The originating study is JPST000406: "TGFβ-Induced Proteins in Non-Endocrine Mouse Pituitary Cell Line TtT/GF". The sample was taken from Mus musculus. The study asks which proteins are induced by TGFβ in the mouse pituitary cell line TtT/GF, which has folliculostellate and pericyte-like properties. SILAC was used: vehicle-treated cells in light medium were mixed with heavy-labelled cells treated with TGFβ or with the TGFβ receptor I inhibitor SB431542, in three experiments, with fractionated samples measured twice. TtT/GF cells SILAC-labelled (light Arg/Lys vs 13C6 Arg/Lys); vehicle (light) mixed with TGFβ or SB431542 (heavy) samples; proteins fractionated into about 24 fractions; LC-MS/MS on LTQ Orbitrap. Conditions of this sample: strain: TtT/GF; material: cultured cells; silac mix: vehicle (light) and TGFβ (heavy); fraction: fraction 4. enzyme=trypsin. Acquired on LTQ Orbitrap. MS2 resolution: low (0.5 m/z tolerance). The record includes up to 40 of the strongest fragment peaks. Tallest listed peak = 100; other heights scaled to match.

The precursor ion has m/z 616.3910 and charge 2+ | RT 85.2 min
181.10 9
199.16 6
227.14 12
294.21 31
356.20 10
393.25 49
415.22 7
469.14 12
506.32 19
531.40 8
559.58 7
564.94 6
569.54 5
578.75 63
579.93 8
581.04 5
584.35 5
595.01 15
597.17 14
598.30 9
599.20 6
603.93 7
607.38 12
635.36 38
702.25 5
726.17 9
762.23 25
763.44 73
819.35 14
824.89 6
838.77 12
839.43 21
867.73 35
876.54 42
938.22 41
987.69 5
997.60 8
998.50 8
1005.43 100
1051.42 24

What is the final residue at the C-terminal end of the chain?
Residue: arginine (R).

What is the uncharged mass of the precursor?
It comes to 1230.767 Da, via (m/z − 1.00728) × 2.

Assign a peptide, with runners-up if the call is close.
LLELQELVLR(+6.02) (confident, 99%)

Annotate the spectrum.
1005.43 -> y8 | 763.44 -> y6 | 393.25 -> y3 | 876.54 -> y7 | 635.36 -> y5 | 294.21 -> y2 | 839.43 -> b7 | 506.32 -> y4 | 597.17 -> b5 | 469.14 -> b4 | 607.38 -> precursor-H2O²⁺ | 227.14 -> b2 | 356.20 -> b3 | 181.10 -> y1 | 199.16 -> a2 | 987.69 -> y8-H2O

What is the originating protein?
Golgin subfamily A member 2 (Golga2, Q921M4), residues 879 to 888.

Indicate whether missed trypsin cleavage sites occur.
No site was missed.